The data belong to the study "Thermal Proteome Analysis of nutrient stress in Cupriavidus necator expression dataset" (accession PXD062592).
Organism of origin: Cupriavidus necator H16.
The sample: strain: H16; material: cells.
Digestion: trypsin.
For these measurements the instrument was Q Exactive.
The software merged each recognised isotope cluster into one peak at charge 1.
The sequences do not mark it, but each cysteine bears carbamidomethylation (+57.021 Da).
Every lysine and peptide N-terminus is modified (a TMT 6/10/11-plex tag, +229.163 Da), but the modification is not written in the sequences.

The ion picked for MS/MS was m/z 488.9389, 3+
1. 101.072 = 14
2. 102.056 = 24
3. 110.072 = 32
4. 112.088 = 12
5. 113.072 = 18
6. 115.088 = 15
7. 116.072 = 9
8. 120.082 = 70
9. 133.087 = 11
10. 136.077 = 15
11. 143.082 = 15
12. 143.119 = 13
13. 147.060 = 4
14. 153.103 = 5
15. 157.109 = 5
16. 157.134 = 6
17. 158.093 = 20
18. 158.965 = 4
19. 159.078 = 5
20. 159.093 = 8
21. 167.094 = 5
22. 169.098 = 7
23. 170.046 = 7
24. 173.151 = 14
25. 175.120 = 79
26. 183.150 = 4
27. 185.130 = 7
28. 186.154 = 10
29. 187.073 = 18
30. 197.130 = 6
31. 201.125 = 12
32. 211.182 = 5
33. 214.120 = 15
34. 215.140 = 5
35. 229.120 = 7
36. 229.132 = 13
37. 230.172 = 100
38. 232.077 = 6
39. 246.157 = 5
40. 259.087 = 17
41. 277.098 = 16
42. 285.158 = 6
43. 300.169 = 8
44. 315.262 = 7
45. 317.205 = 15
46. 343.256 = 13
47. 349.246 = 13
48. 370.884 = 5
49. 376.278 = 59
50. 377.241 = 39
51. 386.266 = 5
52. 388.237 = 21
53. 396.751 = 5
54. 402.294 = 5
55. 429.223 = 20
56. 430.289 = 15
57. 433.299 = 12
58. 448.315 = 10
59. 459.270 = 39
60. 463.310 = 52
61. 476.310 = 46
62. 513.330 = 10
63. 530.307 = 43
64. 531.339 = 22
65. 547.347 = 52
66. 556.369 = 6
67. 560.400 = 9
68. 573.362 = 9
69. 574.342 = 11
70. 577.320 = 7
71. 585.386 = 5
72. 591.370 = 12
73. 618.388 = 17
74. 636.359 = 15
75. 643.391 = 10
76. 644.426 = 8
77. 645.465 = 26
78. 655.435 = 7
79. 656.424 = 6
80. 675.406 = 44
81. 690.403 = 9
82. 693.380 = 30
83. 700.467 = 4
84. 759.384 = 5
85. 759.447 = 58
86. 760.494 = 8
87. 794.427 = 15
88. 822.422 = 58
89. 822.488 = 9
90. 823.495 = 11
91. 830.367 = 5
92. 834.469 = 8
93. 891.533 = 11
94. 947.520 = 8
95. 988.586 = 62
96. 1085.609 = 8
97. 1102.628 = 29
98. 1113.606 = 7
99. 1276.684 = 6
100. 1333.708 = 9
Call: SATFGELAAAAAR [firm]
PTMs: only the fixed ones; Share of listed intensity explained: 35%; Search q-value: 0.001; Order taken from the database: T3-F4
Fragment matches: 102.056 E immonium; 112.088 R-NH3 immonium; 120.082 F immonium; 157.109 y1-H2O; 158.093 y1-NH3; 175.120 y1; 214.120 internal AAA; 229.132 y2-NH3; 230.172 cleaved tag; 246.157 y2; 285.158 internal AAAA; 300.169 y3-NH3; 317.205 b1; 388.237 b2; 459.270 y5; 530.307 y6; 636.359 b4; 643.391 y7; 693.380 b5; 794.427 a6; 822.422 b6